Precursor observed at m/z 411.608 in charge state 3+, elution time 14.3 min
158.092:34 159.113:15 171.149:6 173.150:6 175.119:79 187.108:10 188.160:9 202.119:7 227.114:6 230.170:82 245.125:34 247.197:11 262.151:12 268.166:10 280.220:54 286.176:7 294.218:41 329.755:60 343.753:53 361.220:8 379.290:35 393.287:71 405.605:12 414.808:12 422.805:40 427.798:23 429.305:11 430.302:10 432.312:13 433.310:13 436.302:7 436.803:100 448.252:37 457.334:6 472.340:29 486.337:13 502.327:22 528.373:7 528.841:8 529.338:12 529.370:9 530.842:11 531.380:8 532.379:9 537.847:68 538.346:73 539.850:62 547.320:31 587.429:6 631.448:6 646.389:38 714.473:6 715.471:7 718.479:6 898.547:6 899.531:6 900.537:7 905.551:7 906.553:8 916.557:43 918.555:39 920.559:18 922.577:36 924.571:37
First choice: [TMT6plex]-K[TMT6plex]VVSVSR, 99%
Mods: a TMT 6/10/11-plex tag on the N-terminus and a TMT 6/10/11-plex tag on K1; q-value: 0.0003; Source protein: Guanine nucleotide-binding protein-like 1 (Gnl1, Q6MG06)
Labelled peaks: 436.803 (b4^2+); 230.170 (tag ion); 175.119 (y1); 393.287 (b3^2+); 343.753 (b2^2+); 294.218 (b1^2+); 646.389 (y6); 448.252 (y4); 245.125 (y2-17); 158.092 (y1-17); 547.320 (y5); 427.798 (b4-18^2+); 486.337 (b5^2+); 262.151 (y2); 405.605 (parent-18^3+); 268.166 (internal VVS-18); 361.220 (y3); 286.176 (internal VVS); 587.429 (b1)

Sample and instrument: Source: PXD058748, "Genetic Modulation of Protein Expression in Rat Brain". Source organism: Rattus norvegicus. Sample details: material: whole brain. Digest: trypsin. The mass spectrometer used was Orbitrap Fusion, with HCD as the fragmentation method.